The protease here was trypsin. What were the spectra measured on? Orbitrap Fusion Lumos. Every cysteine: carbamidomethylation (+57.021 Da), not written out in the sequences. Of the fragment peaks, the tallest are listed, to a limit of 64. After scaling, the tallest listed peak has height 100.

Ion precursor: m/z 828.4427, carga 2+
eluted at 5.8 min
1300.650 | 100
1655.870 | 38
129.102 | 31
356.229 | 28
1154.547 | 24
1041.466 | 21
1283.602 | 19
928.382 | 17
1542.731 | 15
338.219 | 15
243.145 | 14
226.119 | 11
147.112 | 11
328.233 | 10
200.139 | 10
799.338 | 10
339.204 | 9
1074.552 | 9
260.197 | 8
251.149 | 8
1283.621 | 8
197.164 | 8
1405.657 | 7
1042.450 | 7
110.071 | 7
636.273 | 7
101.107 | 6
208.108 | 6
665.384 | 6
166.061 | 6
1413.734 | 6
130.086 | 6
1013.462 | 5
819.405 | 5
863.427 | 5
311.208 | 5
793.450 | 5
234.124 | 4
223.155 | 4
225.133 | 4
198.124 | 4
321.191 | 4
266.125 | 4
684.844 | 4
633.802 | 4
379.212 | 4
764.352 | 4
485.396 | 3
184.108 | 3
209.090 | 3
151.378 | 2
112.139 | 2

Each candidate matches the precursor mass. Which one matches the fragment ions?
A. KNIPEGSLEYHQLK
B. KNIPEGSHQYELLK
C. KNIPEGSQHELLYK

The answer is B, KNIPEGSHQYELLK. Number of matched b and y ions: 7 for A, 12 for B and 7 for C.

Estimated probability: 99%
Ion assignments:
a1: 101.11
imm H: 110.07
y1-18: 129.10
y1-17: 130.09
y1: 147.11
b2-18: 225.13
b2-17: 226.12
b2: 243.15
y2: 260.20
internal-HQ: 266.13
a3: 328.23
b3-18: 338.22
b3-17: 339.20
b3: 356.23
internal-PEGSHQ: 636.27
y5: 665.38
y6: 793.45
b8: 863.43
y9: 1074.55
b10: 1154.55
b11: 1283.60
y11-17: 1283.62
y11: 1300.65
y12: 1413.73
parent: 1655.87